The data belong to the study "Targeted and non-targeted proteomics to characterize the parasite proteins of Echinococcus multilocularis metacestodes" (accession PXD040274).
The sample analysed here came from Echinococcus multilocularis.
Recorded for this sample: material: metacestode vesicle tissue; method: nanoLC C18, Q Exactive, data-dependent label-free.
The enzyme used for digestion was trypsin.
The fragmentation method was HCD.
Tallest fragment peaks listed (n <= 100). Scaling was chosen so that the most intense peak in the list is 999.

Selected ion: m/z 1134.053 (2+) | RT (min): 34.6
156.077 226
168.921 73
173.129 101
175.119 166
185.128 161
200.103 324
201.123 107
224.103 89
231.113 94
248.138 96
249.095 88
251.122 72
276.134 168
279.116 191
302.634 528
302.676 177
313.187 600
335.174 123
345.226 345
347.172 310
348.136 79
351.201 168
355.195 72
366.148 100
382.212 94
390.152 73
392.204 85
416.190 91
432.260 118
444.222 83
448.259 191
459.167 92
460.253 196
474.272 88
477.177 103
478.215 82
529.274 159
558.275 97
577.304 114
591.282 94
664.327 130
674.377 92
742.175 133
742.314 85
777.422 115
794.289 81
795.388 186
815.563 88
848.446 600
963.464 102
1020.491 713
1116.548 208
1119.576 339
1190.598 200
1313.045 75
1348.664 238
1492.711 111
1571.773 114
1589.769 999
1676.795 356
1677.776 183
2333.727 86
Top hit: IAQFMSPGSGTAVGDSSSLEGIR
Reliability: very strong
Other candidates: nothing close
Intensity explained: 63%
Bonds covered: 16 of 22
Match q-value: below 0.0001
Protein match: ethanolamine-phosphate cytidylyltransferase (EmuJ_000163700, A0A087VZN5)
Protein positions: 190-212
Protein's organism: Echinococcus multilocularis
Precursor neutral mass: 2266.091 Da
Residues the ladder does not order: I1-A2, G8-S9, G10-T11, S18-L19, G21-I22
Peak identities: [(173.129, "internal SL-CO"), (175.119, "y1"), (185.128, "b2"), (200.103, "internal AQ"), (201.123, "internal SL"), (248.138, "internal QF-CO"), (251.122, "internal FM-CO"), (276.134, "internal QF"), (279.116, "internal FM"), (313.187, "b3"), (345.226, "y3"), (347.172, "internal AQF"), (348.136, "internal FMS-H2O"), (366.148, "internal FMS"), (432.260, "a4"), (460.253, "b4"), (474.272, "y4"), (674.377, "y6"), (795.388, "y17++"), (848.446, "y8"), (963.464, "y9"), (1020.491, "y10"), (1119.576, "y11"), (1190.598, "y12"), (1348.664, "y14"), (1492.711, "y16"), (1571.773, "y17-H2O"), (1589.769, "y17"), (1676.795, "y18")]